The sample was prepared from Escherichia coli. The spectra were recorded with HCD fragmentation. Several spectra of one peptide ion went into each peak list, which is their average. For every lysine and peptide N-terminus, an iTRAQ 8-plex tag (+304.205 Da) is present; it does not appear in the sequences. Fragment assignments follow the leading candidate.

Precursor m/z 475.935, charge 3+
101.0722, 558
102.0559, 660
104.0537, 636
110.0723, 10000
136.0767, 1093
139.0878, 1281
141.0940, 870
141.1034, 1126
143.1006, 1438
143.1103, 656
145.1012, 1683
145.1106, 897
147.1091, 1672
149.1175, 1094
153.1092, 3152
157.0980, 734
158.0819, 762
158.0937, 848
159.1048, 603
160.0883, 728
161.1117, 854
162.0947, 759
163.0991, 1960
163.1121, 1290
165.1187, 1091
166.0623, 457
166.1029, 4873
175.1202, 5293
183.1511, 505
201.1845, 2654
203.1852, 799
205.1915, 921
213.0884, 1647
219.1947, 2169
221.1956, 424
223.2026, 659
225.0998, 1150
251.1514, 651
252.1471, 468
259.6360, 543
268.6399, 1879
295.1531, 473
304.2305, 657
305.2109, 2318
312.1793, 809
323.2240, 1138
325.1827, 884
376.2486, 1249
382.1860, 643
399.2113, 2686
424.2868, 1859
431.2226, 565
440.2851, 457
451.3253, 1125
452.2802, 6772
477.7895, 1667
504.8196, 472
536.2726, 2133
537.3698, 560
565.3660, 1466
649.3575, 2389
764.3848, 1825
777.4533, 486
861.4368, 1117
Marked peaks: y1 +R (175.12); y2 +H (312.18); y3 +S (399.21); y4 +H (536.27); y4++ (268.64); y5 +L (649.36); y5++ (325.18); y6 +N(deam) (764.38); y7 +P (861.44); y7++ (431.22); b1 +F (452.28); b2 +L (565.37); b4 +PN(deam) (777.45); y1-NH3 (158.09); y2-NH3 (295.15); y3-NH3 (382.19); y4-H2O++ (259.64); a1 (424.29); a2 (537.37); int PN(deam) (213.09); int HS (225.10); int LH (251.15); imm H (110.07); cleaved tag (305.21)
Suggested sequence: FLPN(deam)LHSHR - 0.99
Chemical formula: C58[13C]7H100N19[15N]O16 | Organism: Escherichia coli | Order taken from the database: none